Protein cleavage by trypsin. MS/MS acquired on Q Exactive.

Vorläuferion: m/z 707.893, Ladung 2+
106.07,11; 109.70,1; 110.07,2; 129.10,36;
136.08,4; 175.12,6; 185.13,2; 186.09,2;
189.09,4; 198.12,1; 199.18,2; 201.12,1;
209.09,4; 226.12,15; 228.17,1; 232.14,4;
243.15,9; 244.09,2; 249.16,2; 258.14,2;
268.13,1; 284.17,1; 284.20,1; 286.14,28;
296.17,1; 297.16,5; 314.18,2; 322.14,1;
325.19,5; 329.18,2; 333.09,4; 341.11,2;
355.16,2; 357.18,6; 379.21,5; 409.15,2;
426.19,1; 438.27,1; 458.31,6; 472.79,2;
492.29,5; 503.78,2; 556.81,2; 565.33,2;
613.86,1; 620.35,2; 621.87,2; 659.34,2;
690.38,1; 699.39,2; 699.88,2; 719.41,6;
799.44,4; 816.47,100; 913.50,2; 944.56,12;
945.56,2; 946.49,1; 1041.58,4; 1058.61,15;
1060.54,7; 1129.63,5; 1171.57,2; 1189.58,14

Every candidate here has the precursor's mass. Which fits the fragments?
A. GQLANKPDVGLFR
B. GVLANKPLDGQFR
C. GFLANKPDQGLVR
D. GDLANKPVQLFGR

The answer is GDLANKPVQLFGR, option D. Per candidate, the matched b and y ions number 3 for A, 1 for B, 1 for C and 14 for D.

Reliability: 0.99
Fragment ions: y1 175.12 | int LA 185.13 | int AN 186.09 | y2 232.14 | int NK 243.15 | a3 258.14 | b3-H2O 268.13 | b3 286.14 | int ANK 314.18 | int PVQ 325.19 | a4 329.18 | b4 357.18 | y3 379.21 | int PVQL 438.27 | y8^2 472.79 | y4 492.29 | y10-NH3^2 556.81 | y10^2 565.33 | y5 620.35 | y11^2 621.87 | precursor-NH3^2 699.39 | y6 719.41 | y7-NH3 799.44 | y7 816.47 | y8 944.56 | y9-NH3 1041.58 | y9 1058.61